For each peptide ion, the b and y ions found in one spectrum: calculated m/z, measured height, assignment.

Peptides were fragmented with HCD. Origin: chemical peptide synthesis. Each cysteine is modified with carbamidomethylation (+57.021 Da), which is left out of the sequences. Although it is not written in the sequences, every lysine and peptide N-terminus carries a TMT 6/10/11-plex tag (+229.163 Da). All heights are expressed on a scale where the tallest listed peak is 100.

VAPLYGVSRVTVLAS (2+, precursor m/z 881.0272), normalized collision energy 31
1432.816|17 "y14"
1361.779|33 "y13"
988.579|8 "y10"
828.506|58 "b14^2"
792.987|42 "b13^2"
736.445|25 "b12^2"
686.911|8 "b11^2"
610.413|8 "b4"
400.276|100 "b2"
329.239|75 "b1"

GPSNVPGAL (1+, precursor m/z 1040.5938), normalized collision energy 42
684.388|5 "b5"
585.319|100 "b4"
471.276|26 "b3"
384.244|4 "b2"
357.213|5 "y4"
287.192|37 "b1"
132.102|2 "y1"

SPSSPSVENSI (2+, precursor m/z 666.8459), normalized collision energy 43
1114.558|3 "b9"
1000.515|14 "b8"
871.472|17 "b7"
772.404|80 "b6"
685.372|2 "b5"
588.319|100 "b4"
501.287|31 "b3"
414.255|2 "b2"
317.202|61 "b1"
219.134|22 "y2"
132.102|12 "y1"

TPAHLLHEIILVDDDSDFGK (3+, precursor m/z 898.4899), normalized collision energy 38
1565.826|1 "y12"
1452.742|4 "y11"
1339.658|8 "y10"
1226.574|11 "y9"
1127.505|14 "y8"
1012.478|9 "y7"
999.594|2 "b7"
897.452|10 "y6"
862.535|35 "b6"
783.417|5 "y12^2"
782.425|14 "y5"
749.451|25 "b5"
734.448|2 "b11^2"
695.393|5 "y4"
677.906|15 "b10^2"
636.367|25 "b4"
621.364|43 "b9^2"
580.366|28 "y3"
564.822|100 "b8^2"
500.301|35 "b7^2"
499.308|12 "b3"
433.297|16 "y2"
431.771|12 "b6^2"
376.276|13 "y1"
375.229|27 "b5^2"
331.218|13 "b1"
318.687|28 "b4^2"

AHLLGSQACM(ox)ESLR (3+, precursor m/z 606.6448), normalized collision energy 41
936.546|1 "b7"
882.381|3 "y7"
811.344|3 "y6"
808.488|2 "b6"
721.456|4 "b5"
664.434|7 "b4"
651.313|3 "y5"
551.350|29 "b3"
504.278|7 "y4"
468.777|2 "b7^2"
438.266|100 "b2"
404.748|2 "b6^2"
375.235|10 "y3"
361.232|5 "b5^2"
332.721|3 "b4^2"
301.207|24 "b1"
288.203|3 "y2"
276.179|10 "b3^2"
219.637|12 "b2^2"
175.119|13 "y1"

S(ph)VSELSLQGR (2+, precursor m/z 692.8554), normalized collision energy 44
988.542|13 "y9"
889.474|29 "y8"
802.442|12 "y7"
712.312|17 "b4"
673.399|48 "y6"
560.315|29 "y5"
473.283|22 "y4"
397.169|28 "b1"
360.199|25 "y3"
232.140|37 "y2"
175.119|100 "y1"

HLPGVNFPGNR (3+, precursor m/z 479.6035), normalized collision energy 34
994.567|1 "b7"
957.490|4 "y9"
860.437|11 "y8"
847.499|12 "b6"
803.416|4 "y7"
733.456|10 "b5"
704.347|37 "y6"
634.387|26 "b4"
590.305|20 "y5"
497.787|3 "b7^2"
480.313|82 "b2"
479.249|3 "y9^2"
443.236|100 "y4"
424.253|22 "b6^2"
367.229|68 "b1"
346.183|13 "y3"
317.697|42 "b4^2"
295.656|2 "y5^2"
289.187|5 "b3^2"
240.660|5 "b2^2"
222.122|16 "y4^2"
175.119|8 "y1"

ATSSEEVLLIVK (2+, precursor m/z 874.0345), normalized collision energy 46
1159.641|4 "b9"
1046.557|19 "b8"
933.473|46 "b7"
834.404|100 "b6"
814.596|2 "y5"
705.362|44 "b5"
701.512|6 "y4"
588.428|10 "y3"
576.319|17 "b4"
489.287|18 "b3"
475.344|25 "y2"
402.255|21 "b2"
376.276|39 "y1"
301.207|38 "b1"

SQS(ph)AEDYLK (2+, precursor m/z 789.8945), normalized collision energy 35
1090.429|5 "b7"
967.530|19 "y6"
927.366|11 "b6"
896.493|10 "y5"
767.450|22 "y4"
652.423|88 "y3"
489.360|32 "y2"
445.261|35 "b2"
376.276|100 "y1"
317.202|42 "b1"

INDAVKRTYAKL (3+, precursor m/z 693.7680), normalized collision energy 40
869.025|26 "y11^2"
824.508|28 "y5"
812.003|7 "y10^2"
795.972|11 "b10^2"
760.453|10 "b9^2"
754.490|76 "y9^2"
742.430|12 "b5"
723.460|15 "y4"
669.437|7 "y7^2"
643.361|18 "b4"
628.398|11 "b7^2"
572.324|100 "b3"
560.397|19 "y3"
550.347|6 "b6^2"
490.808|6 "y6^2"
489.360|21 "y2"
457.297|17 "b2"
343.254|44 "b1"

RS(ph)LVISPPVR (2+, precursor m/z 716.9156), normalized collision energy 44
880.561|12 "y8"
767.477|8 "y7"
555.325|14 "y5"
468.293|46 "y4"
386.271|30 "b1"
371.240|9 "y3"
274.187|3 "y2"
175.119|100 "y1"

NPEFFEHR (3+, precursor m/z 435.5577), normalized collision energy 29
735.357|29 "y5"
717.377|14 "b4"
588.289|38 "y4"
570.308|49 "b3"
481.230|1 "y7^2"
441.220|25 "y3"
368.182|5 "y5^2"
344.213|100 "b1"
312.178|30 "y2"
294.648|9 "y4^2"
175.119|13 "y1"
156.593|3 "y2^2"

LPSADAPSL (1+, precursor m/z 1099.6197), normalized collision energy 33
968.525|3 "b8"
881.493|2 "b7"
784.440|37 "b6"
757.373|21 "y8"
713.403|100 "b5"
598.376|10 "b4"
527.339|10 "b3"
440.307|4 "b2"
387.224|4 "y4"
343.254|81 "b1"
316.187|21 "y3"
219.134|2 "y2"

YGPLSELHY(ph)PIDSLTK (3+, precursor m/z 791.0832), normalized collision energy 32
1369.639|3 "b9"
1245.633|11 "y8"
1002.603|69 "y7"
990.008|3 "y15^2"
989.551|35 "b7"
905.551|4 "y6"
876.466|24 "b6"
856.429|3 "y12^2"
847.905|18 "b12^2"
792.466|19 "y5"
790.392|13 "b11^2"
748.392|6 "y10^2"
747.424|4 "b5"
733.850|4 "b10^2"
691.850|12 "y9^2"
685.323|100 "b9^2"
677.440|24 "y4"
660.392|5 "b4"
623.320|3 "y8^2"
590.407|5 "y3"
563.808|63 "b8^2"
501.805|7 "y7^2"
477.323|15 "y2"
450.255|2 "b2"
393.234|4 "b1"
376.276|13 "y1"